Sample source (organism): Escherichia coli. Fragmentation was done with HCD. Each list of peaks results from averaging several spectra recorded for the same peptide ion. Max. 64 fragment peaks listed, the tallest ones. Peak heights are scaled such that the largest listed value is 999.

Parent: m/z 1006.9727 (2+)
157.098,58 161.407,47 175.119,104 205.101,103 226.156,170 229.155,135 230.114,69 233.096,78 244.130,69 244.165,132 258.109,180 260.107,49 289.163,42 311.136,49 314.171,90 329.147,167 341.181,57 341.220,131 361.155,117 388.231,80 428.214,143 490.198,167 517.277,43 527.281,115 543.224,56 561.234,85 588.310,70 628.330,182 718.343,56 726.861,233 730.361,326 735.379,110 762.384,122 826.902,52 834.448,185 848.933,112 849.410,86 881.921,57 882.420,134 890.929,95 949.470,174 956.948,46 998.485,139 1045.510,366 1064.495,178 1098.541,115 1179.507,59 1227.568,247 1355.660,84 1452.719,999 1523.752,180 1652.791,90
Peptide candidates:
  TMQEAPKYDDVFAEVNR, near certain
Elemental formula: C87H133N23O30S
Explained intensity: 62%
Bonds covered: 13 of 16
Order taken from the database: T1-M2, Y8-D10
Peak identities:
175.119  y1
205.101  a2
226.156  PK internal
230.114  QE-CO internal
233.096  b2
258.109  QE internal
260.107  MQ internal
289.163  y2
311.136  QEA-H2O internal
329.147  QEA internal
361.155  b3
388.231  y3
490.198  b4
517.277  y4
543.224  b5-H2O
561.234  b5
588.310  y5
718.343  PKYDDV internal
726.861  y12++
735.379  y6
762.384  y13++
826.902  y14++
834.448  y7
881.921  y15-H2O++
882.420  y15-NH3++
890.929  y15++
1179.507  b10
1227.568  y10
1355.660  y11
1452.719  y12
1523.752  y13
1652.791  y14